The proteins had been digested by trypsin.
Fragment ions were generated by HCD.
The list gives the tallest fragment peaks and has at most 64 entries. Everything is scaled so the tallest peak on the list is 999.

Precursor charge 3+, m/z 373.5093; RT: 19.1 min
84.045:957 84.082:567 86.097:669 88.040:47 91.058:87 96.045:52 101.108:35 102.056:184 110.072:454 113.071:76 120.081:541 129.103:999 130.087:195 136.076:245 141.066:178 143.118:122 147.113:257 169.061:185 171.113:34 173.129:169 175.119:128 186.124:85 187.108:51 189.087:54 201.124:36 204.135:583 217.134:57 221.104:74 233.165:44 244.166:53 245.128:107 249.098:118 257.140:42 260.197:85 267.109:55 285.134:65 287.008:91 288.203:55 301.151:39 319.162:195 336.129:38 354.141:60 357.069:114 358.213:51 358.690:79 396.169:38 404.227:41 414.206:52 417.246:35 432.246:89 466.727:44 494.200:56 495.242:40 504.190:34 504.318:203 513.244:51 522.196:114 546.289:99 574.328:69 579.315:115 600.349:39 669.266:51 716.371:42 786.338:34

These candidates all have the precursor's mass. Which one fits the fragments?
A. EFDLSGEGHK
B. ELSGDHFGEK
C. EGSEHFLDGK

EGSEHFLDGK, listed as C.

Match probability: 0.99
Peak assignments: 147.113 y1 | 204.135 y2 | 319.162 y3 | 432.246 y4 | 579.315 y5 | 716.371 y6 | 358.690 y6²⁺ | 466.727 y8²⁺ | 495.242 y9²⁺ | 129.103 y1-H2O | 130.087 y1-NH3 | 186.124 y2-H2O | 187.108 y2-NH3 | 301.151 y3-H2O | 414.206 y7-H2O²⁺ | 169.061 b2-H2O | 522.196 b5-H2O | 669.266 b6-H2O | 102.056 a1 | 249.098 int. EH-H2O | 257.140 int. HF-CO | 267.109 int. EH | 285.134 int. HF | 336.129 int. SEH-H2O | 354.141 int. SEH | 513.244 int. HFLD | 84.045 E-H2O immonium | 84.082 K-NH3 immonium | 86.097 L/I immonium | 88.040 D immonium | 101.108 K immonium | 110.072 H immonium | 120.081 F immonium